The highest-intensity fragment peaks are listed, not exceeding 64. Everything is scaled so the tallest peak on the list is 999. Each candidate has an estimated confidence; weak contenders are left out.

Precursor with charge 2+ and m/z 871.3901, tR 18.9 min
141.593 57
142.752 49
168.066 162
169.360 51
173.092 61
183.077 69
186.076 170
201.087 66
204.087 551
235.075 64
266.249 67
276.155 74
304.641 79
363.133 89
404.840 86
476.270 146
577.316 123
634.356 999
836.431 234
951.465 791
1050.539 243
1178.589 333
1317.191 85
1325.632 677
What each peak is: 276.155 is y2 +EK; 476.270 is y4 +TV; 577.316 is y5 +T; 836.431 is y8 +STA; 951.465 is y9 +D; 1050.539 is y10 +V; 1178.589 is y11 +Q; 1325.632 is y12 +M[Oxidation]; 201.087 is b2 +EA; 183.077 is b2-H2O; 173.092 is a2; 235.075 is internal SM[Oxidation]; 363.133 is internal SM[Oxidation]Q
First choice: EAESM[Oxidation]QVDSTATTVEK (0.99)
Modified residues: oxidation on M5; Calculated mass: 1740.7724 Da; Precursor mass error: -3.9 ppm; Intensity explained: 56%; Bond coverage: 9 of 15; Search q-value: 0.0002; Observed mass: 1740.766 Da; Residues whose order the peaks leave open: E1-A2, E3-S4, S9-A11, T13-V14, E15-K16

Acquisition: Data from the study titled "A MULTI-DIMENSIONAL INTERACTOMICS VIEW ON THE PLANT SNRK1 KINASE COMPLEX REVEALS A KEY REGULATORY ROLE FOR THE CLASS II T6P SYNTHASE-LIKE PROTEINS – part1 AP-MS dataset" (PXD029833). Taxonomy: Arabidopsis thaliana. The study maps the protein interaction landscape of the plant SnRK1 kinase complex in Arabidopsis. This part holds affinity purification–mass spectrometry runs of GSrhino-tagged SnRK1 subunits and interactors, expressed in cell cultures or seedlings, with some experiments using DSP cross-linking or digitonin. Digestion of the proteins employed trypsin.